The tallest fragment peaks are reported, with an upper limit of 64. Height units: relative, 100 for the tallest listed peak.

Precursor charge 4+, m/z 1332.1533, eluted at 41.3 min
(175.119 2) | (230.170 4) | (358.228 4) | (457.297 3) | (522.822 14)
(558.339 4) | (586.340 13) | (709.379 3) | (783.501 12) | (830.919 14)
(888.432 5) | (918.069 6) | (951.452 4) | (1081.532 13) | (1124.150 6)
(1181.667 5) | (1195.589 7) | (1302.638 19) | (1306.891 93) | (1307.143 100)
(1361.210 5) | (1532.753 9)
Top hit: [+229.1629]-QVEPPAK[+229.1629]K[+229.1629]PATPAEDDEDDDIDLFGS[+79.9663]DNEEEDK[+229.1629]EAAQLR at M+2
Certainty: good, 90%
Mods: a TMT 6/10/11-plex tag on the N-terminus, a TMT 6/10/11-plex tag on K7, a TMT 6/10/11-plex tag on K8, phosphorylation on S26 and a TMT 6/10/11-plex tag on K33; Molecular formula: C213[13C]16H361N52[15N]4O86P; Theoretical neutral mass: 5322.5752 Da; Explained intensity: 36%; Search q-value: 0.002; Protein: Elongation factor 1-delta (EEF1D, P29692); Position in protein: 137-175; Organism: Homo sapiens; Neutral mass: 5324.584 Da (M+2 peak)
Assigned peaks:
(175.119 2) (y1) | (230.170 4) (whole tag) | (358.228 4) (b1) | (457.297 3) (b2) | (522.822 14) (y7++)
(558.339 4) (y5) | (586.340 13) (b3) | (709.379 3) (y10++) | (783.501 12) (b8++) | (830.919 14) (y12++)
(888.432 5) (y13++) | (918.069 6) (b11++) | (951.452 4) (y15-H3PO4++) | (1081.532 13) (y17-H3PO4++) | (1124.150 6) (b15++)
(1181.667 5) (b16++) | (1195.589 7) (y19-H3PO4++) | (1302.638 19) (none) | (1306.891 93) (none) | (1307.143 100) (none)
(1361.210 5) (b19++) | (1532.753 9) (none)

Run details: Taxon: Homo sapiens. Digestion was done with trypsin. Acquisition instrument: Q Exactive.